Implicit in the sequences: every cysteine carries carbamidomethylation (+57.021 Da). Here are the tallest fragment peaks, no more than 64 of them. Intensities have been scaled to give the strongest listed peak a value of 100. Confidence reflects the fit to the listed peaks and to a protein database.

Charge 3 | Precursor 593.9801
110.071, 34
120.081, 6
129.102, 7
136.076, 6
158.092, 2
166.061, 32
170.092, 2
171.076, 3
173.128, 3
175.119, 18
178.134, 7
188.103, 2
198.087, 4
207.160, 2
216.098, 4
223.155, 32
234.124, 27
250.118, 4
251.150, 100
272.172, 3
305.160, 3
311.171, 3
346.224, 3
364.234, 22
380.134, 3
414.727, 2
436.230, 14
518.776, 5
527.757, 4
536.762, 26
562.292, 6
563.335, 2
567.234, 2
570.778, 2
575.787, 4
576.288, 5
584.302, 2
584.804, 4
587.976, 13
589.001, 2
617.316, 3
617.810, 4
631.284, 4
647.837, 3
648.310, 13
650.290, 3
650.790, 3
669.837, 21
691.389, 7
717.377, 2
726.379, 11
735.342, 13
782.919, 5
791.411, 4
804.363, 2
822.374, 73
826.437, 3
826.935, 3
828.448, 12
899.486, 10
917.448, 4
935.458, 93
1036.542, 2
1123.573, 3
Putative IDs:
1) QSLLSQSHAHQQFLR - high, 99%
Formula: C77H122N26O23; Calculated mass: 1778.9176 Da; Error: +0.5 ppm; Bond coverage: 11 of 14; Measured neutral mass: 1778.918 Da; Stretches of unproven order: S5-Q6, Q12-L14
Peak identities: imm. H 110.071, imm. F 120.081, y1-NH3 158.092, y1 175.119, a2 188.103, b2-H2O 198.087, b2 216.098, b3-H2O 311.171, y6++ 414.727, y8++ 518.776, b10-NH3++ 536.762, y9++ 562.292, y4 563.335, parent-H2O+++ 587.976, y10-H2O++ 617.316, y10-NH3++ 617.810, y11++ 669.837, y5 691.389, y12-H2O++ 717.377, y12++ 726.379, y13++ 782.919, y14++ 826.437, y14++ iso1 826.935, y6 828.448, y7 899.486, b9-NH3 935.458, y8 1036.542, y9 1123.573

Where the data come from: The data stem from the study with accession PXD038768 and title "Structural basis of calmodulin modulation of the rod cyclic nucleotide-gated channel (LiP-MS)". Taxon: Bos taurus. Sample details: material: rod outer segment membranes. The enzyme used for digestion was trypsin. MS2 spectra: HCD, acquired on Orbitrap Exploris 480.